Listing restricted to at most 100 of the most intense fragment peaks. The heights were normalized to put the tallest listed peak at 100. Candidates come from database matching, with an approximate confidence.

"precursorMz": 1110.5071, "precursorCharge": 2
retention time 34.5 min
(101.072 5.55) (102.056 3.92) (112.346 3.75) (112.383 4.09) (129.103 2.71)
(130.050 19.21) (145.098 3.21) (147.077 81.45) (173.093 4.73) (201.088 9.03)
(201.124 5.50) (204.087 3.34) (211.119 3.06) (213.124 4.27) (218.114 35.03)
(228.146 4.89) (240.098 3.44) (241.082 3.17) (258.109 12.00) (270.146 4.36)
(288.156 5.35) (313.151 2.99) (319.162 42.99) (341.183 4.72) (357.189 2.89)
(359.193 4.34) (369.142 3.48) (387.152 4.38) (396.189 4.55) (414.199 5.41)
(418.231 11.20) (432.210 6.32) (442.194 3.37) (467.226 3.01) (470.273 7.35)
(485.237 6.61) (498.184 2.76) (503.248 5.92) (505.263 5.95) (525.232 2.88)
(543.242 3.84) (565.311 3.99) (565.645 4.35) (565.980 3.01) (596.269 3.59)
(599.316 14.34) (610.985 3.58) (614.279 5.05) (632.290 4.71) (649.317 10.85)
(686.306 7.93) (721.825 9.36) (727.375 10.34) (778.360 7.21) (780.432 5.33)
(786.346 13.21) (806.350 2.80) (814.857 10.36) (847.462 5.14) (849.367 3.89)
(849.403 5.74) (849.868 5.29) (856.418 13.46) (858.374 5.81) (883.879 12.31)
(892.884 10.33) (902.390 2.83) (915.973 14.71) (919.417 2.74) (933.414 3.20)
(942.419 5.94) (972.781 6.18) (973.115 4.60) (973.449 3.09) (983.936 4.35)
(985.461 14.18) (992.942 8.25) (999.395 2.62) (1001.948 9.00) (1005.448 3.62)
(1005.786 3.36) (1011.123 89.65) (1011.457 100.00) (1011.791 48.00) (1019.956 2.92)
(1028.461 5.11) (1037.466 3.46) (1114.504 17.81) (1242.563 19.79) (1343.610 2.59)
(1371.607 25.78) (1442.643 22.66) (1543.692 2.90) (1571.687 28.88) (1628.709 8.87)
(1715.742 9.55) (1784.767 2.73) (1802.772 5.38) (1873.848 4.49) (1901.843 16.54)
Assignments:
- imm Q, 101.072
- imm E, 102.056
- y1-NH3, 130.050
- int. TA-CO, 145.098
- y1, 147.077
- int. TA, 173.093
- y2-NH3, 201.088
- int. VT, 201.124
- b2-NH3, 211.119
- y2, 218.114
- b2, 228.146
- int. EQ-H2O, 240.098
- int. EQ, 258.109
- int. SVT-H2O, 270.146
- int. SVT, 288.156
- y3, 319.162
- b3, 357.189
- int. SVTA, 359.193
- int. EQE-H2O, 369.142
- int. EQE, 387.152
- y4, 418.231
- b4, 470.273
- y5, 505.263
- b5, 599.316
- y7-NH3, 632.290
- y7, 649.317
- b11++, 686.306
- b12++, 721.825
- b6, 727.375
- y8, 778.360
- b13++, 786.346
- b14-NH3++, 806.350
- b14++, 814.857
- b15-H2O++, 849.367
- y9, 849.403
- b15-NH3++, 849.868
- b7, 856.418
- b15++, 858.374
- b16-H2O++, 892.884
- b17-H2O++, 942.419
- b8, 985.461
- b18-H2O++, 992.942
- b18++, 1001.948
- b19-H2O++, 1028.461
- b19++, 1037.466
- b9, 1114.504
- b10, 1242.563
- a11, 1343.610
- b11, 1371.607
- b12, 1442.643
- a13, 1543.692
- b13, 1571.687
- b14, 1628.709
- b15, 1715.742
- b16-H2O, 1784.767
- b16, 1802.772
- a17, 1873.848
- b17, 1901.843
Candidates, best first:
1) ARELEQEEEQEAEGSSVTAQ (prob. 99%)
Molecular formula: C88H142N26O41; Mass error: +7.7 ppm; Bond coverage: 18 of 19; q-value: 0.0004; Source protein: Calcitonin gene-related peptide 1 (Calca, Q99JA0); Residues: 61-80; Organism: Mus musculus; Precursor neutral mass: 2219.000 Da; Residues the ladder does not order: A1-R2

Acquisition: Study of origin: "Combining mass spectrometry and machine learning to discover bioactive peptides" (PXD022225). The sample originates from Mus musculus. Recorded for this sample: material: brain; strain: C57BL/KS; genotype: Lepr db/+; health: lean control; time: age 15 weeks. Measurement was carried out with no protease digestion. Fragmentation = HCD.